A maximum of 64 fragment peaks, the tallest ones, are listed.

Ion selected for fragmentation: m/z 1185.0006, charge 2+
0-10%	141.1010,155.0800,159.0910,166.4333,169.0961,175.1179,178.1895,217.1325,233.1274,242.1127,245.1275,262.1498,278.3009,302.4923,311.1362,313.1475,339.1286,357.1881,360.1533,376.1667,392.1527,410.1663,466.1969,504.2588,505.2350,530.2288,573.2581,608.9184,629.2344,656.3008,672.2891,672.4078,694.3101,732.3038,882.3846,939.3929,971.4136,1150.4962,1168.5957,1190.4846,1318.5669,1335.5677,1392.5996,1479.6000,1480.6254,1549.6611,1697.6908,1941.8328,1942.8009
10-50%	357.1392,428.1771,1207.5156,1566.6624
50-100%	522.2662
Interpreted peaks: 175.1179 y1; 262.1498 y2; 522.2662 y4; 694.3101 y6; 882.3846 y8; 939.3929 y9; 1150.4962 y11; 1207.5156 y12; 1335.5677 y13; 1392.5996 y14; 1479.6000 y15; 1566.6624 y16; 1697.6908 y17; 1941.8328 y19; 971.4136 y19++; 169.0961 b2; 313.1475 b4; 428.1771 b5; 672.2891 b7; 245.1275 y2-NH3; 504.2588 y4-H2O; 505.2350 y4-NH3; 1190.4846 y12-NH3; 1318.5669 y13-NH3; 1549.6611 y16-NH3; 410.1663 b5-H2O; 141.1010 a2; 155.0800 int PG; 242.1127 int PGS; 357.1392 int PGSD; 360.1533 int DPF; 376.1667 int PFM
Sequences that fit: {"APGSDPFMSSGQGPNGGMGDPYSR": 0.99}
Molecular formula: C98H145N29O36S2; Error: +0.8 ppm; Intensity explained: 84%; Bond coverage: 16 of 23; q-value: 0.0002

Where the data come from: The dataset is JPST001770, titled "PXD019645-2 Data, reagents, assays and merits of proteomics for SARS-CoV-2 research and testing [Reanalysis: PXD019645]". Cell line proteomes, deep-scale with peptide fractionation; LC-MS/MS on an Orbitrap Fusion Lumos; reanalysed with MaxQuant. The proteins had been digested by trypsin. The measurements were made on Orbitrap Fusion Lumos.